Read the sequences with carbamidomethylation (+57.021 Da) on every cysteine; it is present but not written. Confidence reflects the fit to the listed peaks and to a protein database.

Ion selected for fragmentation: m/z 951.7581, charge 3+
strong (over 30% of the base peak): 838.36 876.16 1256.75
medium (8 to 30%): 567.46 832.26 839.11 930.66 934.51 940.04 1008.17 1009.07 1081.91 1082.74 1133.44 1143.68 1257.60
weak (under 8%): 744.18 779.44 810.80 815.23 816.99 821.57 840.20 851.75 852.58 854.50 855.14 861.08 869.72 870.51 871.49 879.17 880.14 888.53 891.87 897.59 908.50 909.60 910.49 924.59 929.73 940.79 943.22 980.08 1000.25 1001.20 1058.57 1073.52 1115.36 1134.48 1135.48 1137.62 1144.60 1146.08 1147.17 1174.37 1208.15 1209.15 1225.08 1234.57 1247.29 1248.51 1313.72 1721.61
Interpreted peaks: 908.50 (y(8)), 1133.44 (y(10) +PQ), 567.46 (y(10)^2), 1234.57 (y(11) +T), 879.17 (y(16)^2), 1143.68 (y(21)^2), 1208.15 (y(22)^2 +E), 1256.75 (y(23)^2 +P), 838.36 (y(23)^3), 876.16 (y(24)^3 +L), 854.50 (b(8)), 861.08 (b(16)^2), 1073.52 (b(20)^2), 832.26 (y(23)-H2O^3), 1134.48 (y(10)+i)
What it could be: {"LDLPEGNDGWQAHDATPQEASEGIM(ox)R": 0.99}
Modified residues: oxidation on M25
Elemental formula: C119H181N35O45S
Precursor error: -5.1 ppm
Matched intensity: 46%
Bonds covered: 10 of 25
From protein: Protein-glutamine gamma-glutamyltransferase K (CGI_10001021, K1QEF9)
Protein's organism: Magallana gigas
Observed mass: 2852.252 Da
Order not shown by the fragments: L1-D2, G6-D8, G9-W10, Q11-A15, P17-Q18, E19-A20, S21-R26

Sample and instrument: Source species: Magallana gigas. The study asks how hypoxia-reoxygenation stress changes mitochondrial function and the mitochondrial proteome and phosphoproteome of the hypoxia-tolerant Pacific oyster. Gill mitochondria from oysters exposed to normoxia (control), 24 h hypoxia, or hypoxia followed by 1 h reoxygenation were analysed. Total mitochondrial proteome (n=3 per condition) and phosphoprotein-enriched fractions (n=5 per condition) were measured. Experimental condition: material: gill mitochondria; extract: phosphoprotein-enriched mitochondrial proteins. The digesting enzyme was trypsin. Low-resolution MS/MS; allow 0.5 m/z on fragment masses.